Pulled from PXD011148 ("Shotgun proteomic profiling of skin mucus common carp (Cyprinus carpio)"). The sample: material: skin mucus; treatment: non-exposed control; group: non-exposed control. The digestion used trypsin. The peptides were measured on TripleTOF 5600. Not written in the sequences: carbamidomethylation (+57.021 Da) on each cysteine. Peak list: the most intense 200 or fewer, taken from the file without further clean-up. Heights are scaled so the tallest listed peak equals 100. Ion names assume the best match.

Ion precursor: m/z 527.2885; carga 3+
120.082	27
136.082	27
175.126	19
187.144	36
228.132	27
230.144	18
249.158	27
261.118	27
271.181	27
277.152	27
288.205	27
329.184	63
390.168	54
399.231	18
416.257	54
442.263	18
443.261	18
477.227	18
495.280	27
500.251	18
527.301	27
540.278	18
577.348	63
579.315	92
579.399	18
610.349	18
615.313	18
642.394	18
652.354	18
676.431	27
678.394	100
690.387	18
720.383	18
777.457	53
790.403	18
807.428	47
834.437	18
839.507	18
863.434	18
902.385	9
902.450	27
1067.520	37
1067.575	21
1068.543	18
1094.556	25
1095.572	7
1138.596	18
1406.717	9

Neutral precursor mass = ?
1578.844 Da, obtained as 3 × (m/z − 1.00728).

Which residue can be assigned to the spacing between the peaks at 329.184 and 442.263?
The gap equals 113.079 and corresponds to leucine or isoleucine (L/I), which has a residue mass of 113.084.

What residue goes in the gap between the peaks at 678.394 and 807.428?
The interval measures 129.034 and matches glutamate (E), residue mass 129.043.

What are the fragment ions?
y2 = 288.205; y3 = 416.257; y4 = 579.315; y5 = 678.394; y6 = 807.428; y9 = 1138.596; b3 = 329.184; b4 = 442.263; b6 = 610.349; b8 = 902.450; y2-NH3 = 271.181; y3-NH3 = 399.231; y6-NH3 = 790.403; y7-NH3 2+ = 477.227; b5-H2O = 495.280; a2 = 187.144; internal IN = 228.132

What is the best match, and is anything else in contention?
TINLAPYEVYQLR
How sure: firm, 99%

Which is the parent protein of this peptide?
Si:dkey-65b12.6 (A0A8C2BT39), residues 174 to 186 (shared; other genes: 1).